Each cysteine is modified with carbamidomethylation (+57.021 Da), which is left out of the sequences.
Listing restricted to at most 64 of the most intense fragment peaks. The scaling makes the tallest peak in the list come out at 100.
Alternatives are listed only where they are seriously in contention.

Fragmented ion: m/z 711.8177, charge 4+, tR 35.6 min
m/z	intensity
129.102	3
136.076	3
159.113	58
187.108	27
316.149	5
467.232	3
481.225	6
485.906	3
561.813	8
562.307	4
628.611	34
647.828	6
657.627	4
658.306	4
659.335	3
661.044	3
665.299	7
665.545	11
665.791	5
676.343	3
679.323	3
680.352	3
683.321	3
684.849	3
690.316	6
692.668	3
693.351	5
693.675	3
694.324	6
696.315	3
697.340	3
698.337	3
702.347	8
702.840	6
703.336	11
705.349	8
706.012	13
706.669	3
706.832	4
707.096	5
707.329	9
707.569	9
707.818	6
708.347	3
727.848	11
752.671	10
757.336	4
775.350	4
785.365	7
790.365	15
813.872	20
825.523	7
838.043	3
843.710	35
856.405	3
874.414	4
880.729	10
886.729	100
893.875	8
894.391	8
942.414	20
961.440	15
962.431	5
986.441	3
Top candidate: SVECLRESPCGDCGDCHPLELVVR, 0.99
Modified residues: only the fixed ones | Chemical formula: C114H186N36O41S4 | Neutral mass: 2843.242 Da | Residues whose order the peaks leave open: S1-V2, R6-E7, P9-C10, G14-D15, C16-H17, P18-R24
Fragment matches: 825.523: y7; 561.813: y9^2; 647.828: y11^2; 727.848: y12^2; 785.365: y13^2; 813.872: y14^2; 942.414: y16^2; 628.611: y16^3; 657.627: y17^3; 752.671: y19^3; 790.365: y20^3; 843.710: y21^3; 886.729: y22^3; 187.108: b2; 316.149: b3; 874.414: b7; 961.440: b8; 481.225: b8^2; 856.405: b7-H2O; 159.113: a2; 707.569: p-NH3^4; 707.818: p-NH3^4 isotope

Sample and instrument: Sample details: run type: standard. The method of fragmentation was HCD. Sample: chemically synthesised peptides.